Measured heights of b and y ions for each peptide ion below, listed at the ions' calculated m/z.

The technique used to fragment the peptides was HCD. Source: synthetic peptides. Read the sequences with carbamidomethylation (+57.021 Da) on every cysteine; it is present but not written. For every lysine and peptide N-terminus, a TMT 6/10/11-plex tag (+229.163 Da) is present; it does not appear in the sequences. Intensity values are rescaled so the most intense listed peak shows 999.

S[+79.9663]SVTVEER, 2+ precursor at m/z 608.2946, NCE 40
175.1190/819 (y1)
304.1616/999 (y2)
433.2041/80 (y3)
484.2006/50 (b2)
532.2725/80 (y4)
583.2690/20 (b3)
633.3203/130 (y5)
732.3887/150 (y6)
783.3851/20 (b5)
819.4207/40 (y7)
912.4277/40 (b6)

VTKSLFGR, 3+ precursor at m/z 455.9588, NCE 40
175.1190/839 (y1)
232.1404/190 (y2)
329.2386/330 (b1)
379.2088/220 (y3)
394.2757/360 (b3(2+))
430.2863/160 (b2)
437.7917/999 (b4(2+))
468.7950/90 (y6(2+))
492.2929/130 (y4)
494.3338/599 (b5(2+))
519.3189/430 (y7(2+))
567.8680/170 (b6(2+))
579.3250/300 (y5)
936.5828/30 (y6)

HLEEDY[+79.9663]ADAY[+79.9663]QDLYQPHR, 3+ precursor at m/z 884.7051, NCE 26
175.1190/140 (y1)
312.1779/50 (y2)
407.2219/50 (y6(2+))
409.2306/999 (y3)
528.7647/90 (y8(2+))
537.2892/290 (y4)
548.7311/160 (b6(2+))
584.2497/60 (b7(2+))
609.3558/60 (b3)
641.7632/460 (b8(2+))
650.2795/80 (y9(2+))
677.2817/250 (b9(2+))
685.7981/200 (y10(2+))
700.3525/290 (y5)
738.3984/40 (b4)
743.3116/110 (y11(2+))
778.8301/90 (y12(2+))
798.7966/260 (b10(2+))
813.4366/120 (y6)
853.4253/120 (b5)
862.8258/60 (b11(2+))
920.3393/889 (b12(2+))
928.4636/190 (y7)
976.8813/300 (b13(2+))
1056.5221/150 (y8)
1058.4130/70 (b14(2+))
1096.4550/50 (b6)
1122.4423/200 (b15(2+))
1167.4921/140 (b7)
1239.4982/70 (b17(2+))
1282.5190/190 (b8)
1299.5518/60 (y9)
1353.5562/100 (b9)
1596.5858/70 (b10)

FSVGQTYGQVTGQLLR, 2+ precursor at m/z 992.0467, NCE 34
175.1190/799 (y1)
377.2386/999 (b1)
464.2707/799 (b2)
563.3391/799 (b3)
586.3671/200 (y5)
620.3605/400 (b4)
687.4148/400 (y6)
748.4191/799 (b5)
849.4668/400 (b6)
971.5632/599 (y9)
1012.5301/400 (b7)
1134.6266/599 (y10)
1197.6101/400 (b9)
1235.6743/599 (y11)
1397.7262/400 (b11)
1420.7543/999 (y13)
1519.8228/200 (y14)
1606.8547/599 (y15)

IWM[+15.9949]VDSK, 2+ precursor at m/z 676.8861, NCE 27
343.2543/749 (b1)
463.3078/999 (y2)
529.3336/250 (b2)
578.3347/166 (y3)
824.4385/83 (y5)
890.4644/333 (b5)
1010.5178/250 (y6)

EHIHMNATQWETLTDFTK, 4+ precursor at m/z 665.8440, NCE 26
376.2757/833 (y1)
420.7369/83 (y5(2+))
477.3234/999 (y2)
536.2593/83 (b11(3+))
569.9419/333 (b12(3+))
624.3918/749 (y3)
641.3191/416 (b14(3+))
646.3244/833 (b9(2+))
739.4188/749 (y4)
803.8853/916 (b11(2+))
840.4664/666 (y5)
854.4092/666 (b12(2+))
910.9512/83 (b13(2+))
1018.9885/333 (b15(2+))

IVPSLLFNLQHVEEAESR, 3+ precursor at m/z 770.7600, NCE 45
175.1190/270 (y1)
262.1510/430 (y2)
343.2543/779 (b1)
442.3227/999 (b2)
462.2307/170 (y4)
478.7253/20 (y8(2+))
539.3754/40 (b3)
591.2733/140 (y5)
626.4075/599 (b4)
720.3159/270 (y6)
739.4915/689 (b5)
819.3843/230 (y7)
852.5756/320 (b6)
956.4432/200 (y8)
999.6440/40 (b7)
1084.5018/50 (y9)
1113.6869/60 (b8)
1197.5858/40 (y10)
1311.6288/30 (y11)
1458.6971/20 (y12)

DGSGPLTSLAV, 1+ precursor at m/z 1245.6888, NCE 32
345.1971/999 (b1)
402.2186/80 (b2)
489.2506/150 (b3)
546.2721/180 (b4)
643.3249/60 (b5)
700.4240/40 (y7)
756.4089/340 (b6)
857.4566/290 (b7)
901.4989/40 (y10)
944.4886/340 (b8)
1057.5728/340 (b9)
1128.6099/320 (b10)

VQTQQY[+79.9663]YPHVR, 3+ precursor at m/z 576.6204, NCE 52
175.1190/539 (y1)
206.1268/80 (y3(2+))
254.6532/40 (y4(2+))
274.1874/240 (y2)
329.2386/999 (b1)
411.2463/220 (y3)
457.2972/749 (b2)
508.2990/410 (y4)
558.3448/180 (b3)
671.3624/60 (y5)
686.4034/100 (b4)
814.4620/30 (b5)
914.3920/10 (y6)

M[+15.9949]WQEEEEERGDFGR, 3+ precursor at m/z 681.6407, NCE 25
175.1190/70 (y1)
354.1828/120 (y6(2+))
377.2056/40 (b1)
379.2088/629 (y3)
418.7041/270 (y7(2+))
483.2254/110 (y8(2+))
547.7467/210 (y9(2+))
551.2573/40 (y5)
563.2849/20 (b2)
612.2680/140 (y10(2+))
691.3435/30 (b3)
746.8324/30 (b9(2+))
820.3861/90 (b4)
832.8566/999 (b11(2+))
833.8582/250 (y13(2+))
906.3908/30 (b12(2+))
934.9016/70 (b13(2+))
949.4287/90 (b5)
1078.4713/70 (b6)
1207.5139/90 (b7)
1336.5565/30 (b8)

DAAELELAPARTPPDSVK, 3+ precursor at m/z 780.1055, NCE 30
562.3762/749 (y3)
740.9379/500 (y12(2+))
858.4406/250 (b6)
871.5087/250 (y6)
888.9701/999 (b15(2+))

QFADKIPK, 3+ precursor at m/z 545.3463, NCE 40
120.0811/10 (imm(F))
358.2288/300 (b1)
376.2757/130 (y1)
472.3389/390 (y4(2+))
473.3285/999 (y2)
505.2972/120 (b2)
524.8132/260 (b5(2+))
529.8524/40 (y5(2+))
565.3709/70 (y6(2+))
576.3343/80 (b3)
581.3552/110 (b6(2+))
586.4125/90 (y3)
638.9051/170 (y7(2+))
691.3613/400 (b4)
943.6705/10 (y4)
1048.6191/40 (b5)
1161.7032/20 (b6)

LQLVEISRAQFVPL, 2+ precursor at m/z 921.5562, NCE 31
229.1547/320 (y2)
328.2231/20 (y3)
343.2543/130 (b1)
471.3128/120 (b2)
584.3969/90 (b3)
584.8662/40 (b8(2+))
620.3848/20 (b9(2+))
683.4653/80 (b4)
684.4141/120 (b10(2+))
757.9482/470 (b11(2+))
807.4825/999 (b12(2+))
812.5079/80 (b5)
830.4883/20 (y7)
856.0089/60 (b13(2+))
917.5203/40 (y8)
925.5920/50 (b6)
1012.6240/10 (b7)
1030.6044/50 (y9)
1159.6470/70 (y10)
1258.7155/70 (y11)
1367.8208/10 (b10)
1371.7994/50 (y12)
1499.8580/80 (y13)
1514.8893/20 (b11)
1613.9576/100 (b12)